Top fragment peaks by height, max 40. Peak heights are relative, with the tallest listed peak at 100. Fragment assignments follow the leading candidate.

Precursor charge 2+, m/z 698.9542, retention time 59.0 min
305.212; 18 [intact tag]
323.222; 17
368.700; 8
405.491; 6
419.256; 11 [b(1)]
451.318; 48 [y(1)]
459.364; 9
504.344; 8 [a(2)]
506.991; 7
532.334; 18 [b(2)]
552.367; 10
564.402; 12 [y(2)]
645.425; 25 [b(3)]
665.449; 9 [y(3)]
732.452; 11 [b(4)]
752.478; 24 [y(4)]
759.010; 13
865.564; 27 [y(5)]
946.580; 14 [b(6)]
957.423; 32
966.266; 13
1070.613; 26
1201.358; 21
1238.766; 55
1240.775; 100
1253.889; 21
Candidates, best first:
* [TMTpro]-NLISTLK[TMTpro] (0.90)
Mods: a TMTpro tag on the N-terminus and a TMTpro tag on K7 | Elemental formula: C51[13C]14H115N11[15N]4O17 | Calculated mass: 1395.8946 Da | Precursor error: -0.6 ppm | Cleavages seen: 6 of 6 | Order not shown by the fragments: none

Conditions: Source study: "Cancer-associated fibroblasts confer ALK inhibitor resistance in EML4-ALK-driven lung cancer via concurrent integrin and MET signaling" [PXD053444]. Source species: Homo sapiens. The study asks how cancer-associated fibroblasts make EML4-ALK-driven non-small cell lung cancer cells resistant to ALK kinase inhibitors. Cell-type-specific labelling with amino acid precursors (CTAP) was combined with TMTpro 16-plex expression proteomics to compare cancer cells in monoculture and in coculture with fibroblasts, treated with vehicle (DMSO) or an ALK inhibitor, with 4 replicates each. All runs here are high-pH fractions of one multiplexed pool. Urea lysis, reduction/alkylation, Lys-C digestion, TMTpro 16-plex labelling, pooling, high-pH reversed-phase fractionation into 24 concatenated fractions; nanoLC C18 120-min gradient, Q Exactive HF-X, top-20 DDA. Conditions of this sample: run type: fraction series; extract: whole proteome (no phospho-enrichment); tmt channels: vehicle (DMSO) or ALK inhibitor (AL1), monoculture or coculture with fibroblasts, 4 replicates each; fraction: 04.